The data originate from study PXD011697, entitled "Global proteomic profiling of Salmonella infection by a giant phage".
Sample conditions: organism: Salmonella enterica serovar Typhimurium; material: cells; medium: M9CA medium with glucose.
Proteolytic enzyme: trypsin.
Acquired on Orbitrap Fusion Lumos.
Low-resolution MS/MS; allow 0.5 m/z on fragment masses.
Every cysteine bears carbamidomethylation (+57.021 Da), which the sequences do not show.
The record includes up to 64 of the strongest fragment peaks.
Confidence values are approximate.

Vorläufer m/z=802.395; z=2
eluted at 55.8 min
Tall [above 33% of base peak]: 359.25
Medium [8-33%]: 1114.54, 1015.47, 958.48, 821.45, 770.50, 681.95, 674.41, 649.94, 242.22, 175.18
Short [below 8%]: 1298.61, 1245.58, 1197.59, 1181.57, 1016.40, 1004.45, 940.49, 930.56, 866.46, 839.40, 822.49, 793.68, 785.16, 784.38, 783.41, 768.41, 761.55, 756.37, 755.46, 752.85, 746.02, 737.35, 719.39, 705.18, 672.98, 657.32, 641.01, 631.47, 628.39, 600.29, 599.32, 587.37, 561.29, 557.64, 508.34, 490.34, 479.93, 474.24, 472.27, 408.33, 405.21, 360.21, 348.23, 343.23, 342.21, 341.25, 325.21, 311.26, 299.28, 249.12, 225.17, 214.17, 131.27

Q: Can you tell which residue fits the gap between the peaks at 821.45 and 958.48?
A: Delta = 137.03; match: histidine (H) (residue mass 137.06).

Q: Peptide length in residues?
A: It has 14 residues.

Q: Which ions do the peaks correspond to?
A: 359.25 = y3, 1015.47 = y9, 242.22 = b2, 821.45 = y7, 674.41 = y6, 681.95 = y12^2+, 175.18 = y1, 958.48 = y8, 1114.54 = y10, 343.23 = b3, 474.24 = y4, 342.21 = y3-NH3, 1245.58 = b11, 360.21 = y3 13C, 1016.40 = y9 13C, 341.25 = y3-H2O, 225.17 = b2-NH3, 657.32 = y6-NH3, 783.41 = b7, 490.34 = b4, 479.93 = y8^2+, 472.27 = b4-H2O, 930.56 = b8, 587.37 = y5, 325.21 = b3-H2O, 631.47 = y11^2+, 746.02 = y13^2+, 940.49 = y8-H2O, 508.34 = y9^2+, 755.46 = a7, 784.38 = b7 13C, 628.39 = b6-H2O, 561.29 = a5, 214.17 = a2, 822.49 = y7 13C

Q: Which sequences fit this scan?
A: LQTM(ox)VGHFSIDPSR, probability 0.99

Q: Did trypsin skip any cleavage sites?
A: Zero missed sites.

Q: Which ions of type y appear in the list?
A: y1, y3, y4, y5, y6, y7, y8, y9, y10, y11, y12 and y13.